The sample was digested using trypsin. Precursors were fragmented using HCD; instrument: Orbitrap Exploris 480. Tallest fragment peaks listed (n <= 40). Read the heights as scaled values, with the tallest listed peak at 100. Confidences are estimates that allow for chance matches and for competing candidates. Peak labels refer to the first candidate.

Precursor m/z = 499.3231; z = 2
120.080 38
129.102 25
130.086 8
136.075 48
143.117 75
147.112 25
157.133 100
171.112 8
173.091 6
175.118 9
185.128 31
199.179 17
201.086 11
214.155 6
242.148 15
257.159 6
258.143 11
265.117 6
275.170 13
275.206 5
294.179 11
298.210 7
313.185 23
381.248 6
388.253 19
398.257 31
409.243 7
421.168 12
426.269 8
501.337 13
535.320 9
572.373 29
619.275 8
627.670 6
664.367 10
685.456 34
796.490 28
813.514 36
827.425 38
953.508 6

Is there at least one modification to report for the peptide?
No modification to report.

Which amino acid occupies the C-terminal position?
Residue: lysine (K).

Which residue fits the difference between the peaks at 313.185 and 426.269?
They sit 113.084 apart, and that matches leucine or isoleucine (L/I) (residue mass 113.084).

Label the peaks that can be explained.
y1 +K 147.112, y2 +Q 275.170, y3 +L 388.253, y4 +L 501.337, y5 +A 572.373, y6 +L 685.456, y7 +Q 813.514, b2 +AI 185.128, b3 +Q 313.185, b4 +L 426.269, y1-H2O 129.102, y1-NH3 130.086, y2-H2O 257.159, y2-NH3 258.143, y7-NH3 796.490, b4-NH3 409.243, a2 157.133, int(IQ-CO) 214.155, int(IQ) 242.148, int(LAL) 298.210

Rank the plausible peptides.
1. AIQLALLQK, probability 0.99

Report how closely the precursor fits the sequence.
The error is -1.5 ppm relative to the theoretical m/z of 499.3239.

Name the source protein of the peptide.
ORC_WH_C domain-containing protein (orc-3, Q95Y69), residues 302 to 310.

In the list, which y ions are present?
y1, y2, y3, y4, y5, y6 and y7.